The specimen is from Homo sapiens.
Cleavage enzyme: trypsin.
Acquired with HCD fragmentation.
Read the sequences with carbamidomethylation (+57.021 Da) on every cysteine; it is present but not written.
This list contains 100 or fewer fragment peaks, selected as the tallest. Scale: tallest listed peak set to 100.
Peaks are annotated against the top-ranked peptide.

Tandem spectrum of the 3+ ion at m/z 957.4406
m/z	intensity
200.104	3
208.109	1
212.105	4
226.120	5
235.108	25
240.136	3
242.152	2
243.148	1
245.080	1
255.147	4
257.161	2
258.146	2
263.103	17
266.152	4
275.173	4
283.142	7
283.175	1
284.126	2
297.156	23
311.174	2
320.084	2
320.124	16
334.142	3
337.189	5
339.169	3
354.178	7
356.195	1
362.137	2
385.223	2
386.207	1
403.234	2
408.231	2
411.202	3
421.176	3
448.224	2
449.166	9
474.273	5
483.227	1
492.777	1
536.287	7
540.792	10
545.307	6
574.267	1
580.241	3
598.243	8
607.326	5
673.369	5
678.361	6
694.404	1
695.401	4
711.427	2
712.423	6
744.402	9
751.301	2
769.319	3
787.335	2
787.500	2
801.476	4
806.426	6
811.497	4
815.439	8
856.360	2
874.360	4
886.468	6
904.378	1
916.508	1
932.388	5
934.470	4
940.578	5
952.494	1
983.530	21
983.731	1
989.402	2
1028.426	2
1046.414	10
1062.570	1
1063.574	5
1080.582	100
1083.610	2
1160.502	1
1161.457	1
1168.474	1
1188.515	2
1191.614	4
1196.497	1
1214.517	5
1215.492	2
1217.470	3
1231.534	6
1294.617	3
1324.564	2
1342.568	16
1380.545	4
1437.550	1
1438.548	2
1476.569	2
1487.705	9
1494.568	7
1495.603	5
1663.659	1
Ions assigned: 275.173 y2+ +QK, 403.234 y3+ +Q, 474.273 y4+ +A, 545.307 y5+ +A, 673.369 y6+ +Q, 337.189 y6++, 744.402 y7+ +A, 815.439 y8+ +A, 886.468 y9+ +A, 983.530 y10+ +P, 1080.582 y11+ +P, 540.792 y11++, 263.103 b2+ +DF, 320.124 b3+ +G, 449.166 b4+ +E, 787.335 b8+, 874.360 b9+ +S, 1046.414 b11+ +GN(deam), 1217.470 b14+ +GGG, 1380.545 b15+ +Y, 1437.550 b16+ +G, 1494.568 b17+ +G, 257.161 y2-H2O+, 258.146 y2-NH3+, 385.223 y3-H2O+, 386.207 y3-NH3+, 1063.574 y11-NH3+, 1191.614 y12-NH3+, 769.319 b8-H2O+, 856.360 b9-H2O+, 1476.569 b17-H2O+, 235.108 a2+, 421.176 a4+, 200.104 int. AQ, 212.105 int. GGP, 226.120 int. QP, 240.136 int. PAA, 266.152 int. PPA, 283.142 int. GGPA, 284.126 int. GEP, 297.156 int. PAQ, 311.174 int. PAAA, 334.142 int. FGE, 339.169 int. PGPS, 354.178 int. GPAQ, 536.287 int. PPAAAQ, 1438.548 b16+ iso1
Leading candidate: DFGEPGPSSGN(deam)GGGYGGPAQPPAAAQAAQQK
ID confidence: near certain
Competing matches: nothing close
PTMs: deamidation on N11
Theoretical neutral mass: 2869.2903 Da
Mass error: +3.4 ppm
Cleavages seen: 20 of 30
Protein match: Fos-related antigen 1 (FOSL1, P15407)
Location: 4-34
Neutral mass: 2869.300 Da